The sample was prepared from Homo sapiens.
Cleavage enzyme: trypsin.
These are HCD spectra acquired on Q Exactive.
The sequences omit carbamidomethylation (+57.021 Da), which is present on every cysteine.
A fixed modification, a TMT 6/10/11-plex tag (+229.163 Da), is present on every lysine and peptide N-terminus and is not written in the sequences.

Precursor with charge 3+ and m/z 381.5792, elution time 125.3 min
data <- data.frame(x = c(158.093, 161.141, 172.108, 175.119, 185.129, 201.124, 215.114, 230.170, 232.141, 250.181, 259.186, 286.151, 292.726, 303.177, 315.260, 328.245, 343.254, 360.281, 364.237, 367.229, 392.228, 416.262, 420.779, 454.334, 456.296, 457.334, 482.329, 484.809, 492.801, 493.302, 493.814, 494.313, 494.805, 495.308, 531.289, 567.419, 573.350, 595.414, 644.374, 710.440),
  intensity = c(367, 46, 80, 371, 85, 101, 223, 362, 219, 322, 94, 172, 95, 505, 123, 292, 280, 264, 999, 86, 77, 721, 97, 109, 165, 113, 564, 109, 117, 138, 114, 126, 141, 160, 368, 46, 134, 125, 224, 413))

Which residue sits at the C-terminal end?
R, that is, arginine.

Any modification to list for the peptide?
No reportable modification.

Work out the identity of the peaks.
175.119  y1
303.177  y2
416.262  y3
644.374  y5
343.254  b1
250.181  b2²⁺
364.237  b4²⁺
420.779  b5²⁺
484.809  b6²⁺
158.093  y1-NH3
286.151  y2-NH3
392.228  y6-NH3²⁺
482.329  b2-NH3
710.440  b4-NH3
315.260  a1
230.170  intact tag

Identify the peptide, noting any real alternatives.
#1 LRVELQR	very strong, 99%

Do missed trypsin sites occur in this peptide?
1, C-terminal to R2.

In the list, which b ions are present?
b1, b2, b4, b5 and b6.

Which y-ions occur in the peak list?
y1, y2, y3 and y5.